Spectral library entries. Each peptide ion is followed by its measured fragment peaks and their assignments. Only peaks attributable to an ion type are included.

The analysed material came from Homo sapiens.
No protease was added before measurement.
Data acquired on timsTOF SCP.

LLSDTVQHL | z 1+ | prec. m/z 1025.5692
```text
peak(228.14, 8) <internal VQ>
peak(266.13, 15) <internal QH>
peak(269.17, 31) <y2>
peak(286.11, 22) <internal SDT-H2O>
peak(304.11, 20) <internal SDT>
peak(397.23, 60) <y3>
peak(403.18, 37) <internal SDTV>
peak(411.22, 9) <b4-H2O>
peak(429.24, 24) <b4>
peak(466.24, 15) <internal TVQH>
peak(496.29, 35) <y4>
peak(502.29, 11) <a5>
peak(512.27, 38) <b5-H2O>
peak(530.28, 26) <b5>
peak(579.33, 10) <y5-H2O>
peak(597.34, 54) <y5>
peak(611.34, 33) <b6-H2O>
peak(629.35, 53) <b6>
peak(712.37, 37) <y6>
peak(729.42, 9) <a7>
peak(739.40, 19) <b7-H2O>
peak(757.41, 32) <b7>
peak(799.40, 26) <y7>
peak(866.47, 25) <a8>
peak(894.47, 100) <b8>
peak(912.48, 16) <y8>
```
Est. probability: 99%